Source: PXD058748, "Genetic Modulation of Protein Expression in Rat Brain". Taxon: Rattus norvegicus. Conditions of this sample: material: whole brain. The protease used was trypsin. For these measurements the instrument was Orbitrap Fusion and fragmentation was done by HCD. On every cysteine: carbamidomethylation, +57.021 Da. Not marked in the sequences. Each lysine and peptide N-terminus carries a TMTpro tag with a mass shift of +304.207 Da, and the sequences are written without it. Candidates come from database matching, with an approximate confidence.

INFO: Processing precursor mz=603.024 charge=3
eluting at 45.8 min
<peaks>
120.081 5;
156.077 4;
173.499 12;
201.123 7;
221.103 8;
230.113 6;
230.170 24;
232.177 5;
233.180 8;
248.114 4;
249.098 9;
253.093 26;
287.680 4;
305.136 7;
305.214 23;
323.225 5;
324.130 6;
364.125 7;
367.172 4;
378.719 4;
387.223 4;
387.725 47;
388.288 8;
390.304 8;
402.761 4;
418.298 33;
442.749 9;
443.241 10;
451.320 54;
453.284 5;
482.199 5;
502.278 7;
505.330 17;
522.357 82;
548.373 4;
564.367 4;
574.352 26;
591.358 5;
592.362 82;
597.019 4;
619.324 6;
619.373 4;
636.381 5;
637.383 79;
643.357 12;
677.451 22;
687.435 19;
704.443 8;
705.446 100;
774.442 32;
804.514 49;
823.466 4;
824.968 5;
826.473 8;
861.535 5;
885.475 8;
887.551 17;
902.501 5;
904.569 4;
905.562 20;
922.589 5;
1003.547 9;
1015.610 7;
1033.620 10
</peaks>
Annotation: internal-SL (201.123), internal-TQ (230.113), internal-HD (253.093), whole tag (305.214), internal-HDA (324.130), internal-TQH (367.172), y4-H2O^2 (378.719), internal-SSLV (387.223), y4^2 (387.725), a1 (390.304), b1 (418.298), y5-H2O^2 (442.749), y5-NH3^2 (443.241), y1 (451.320), internal-TQHD (482.199), y6^2 (502.278), b2 (505.330), y2 (522.357), a3 (564.367), b3-H2O (574.352), b3 (592.362), p-H2O^3 (597.019), y3-H2O (619.373), y3 (637.383), b9^2 (643.357), a4 (677.451), b4-H2O (687.435), b4 (705.446), y4 (774.442), b5 (804.514), y5-NH3 (885.475), b6-H2O (887.551), y5 (902.501), b6 (905.562), y6 (1003.547), b7-H2O (1015.610), b7 (1033.620)
Plausible peptides:
* LSSLVTQHDAK 99%
Modified residues: only the fixed ones
Chemical formula: C67[13C]14H137N17[15N]4O24
Intensity explained: 83%
Bond coverage: 10 of 10
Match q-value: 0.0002
Organism: Rattus norvegicus
Observed mass: 1806.050 Da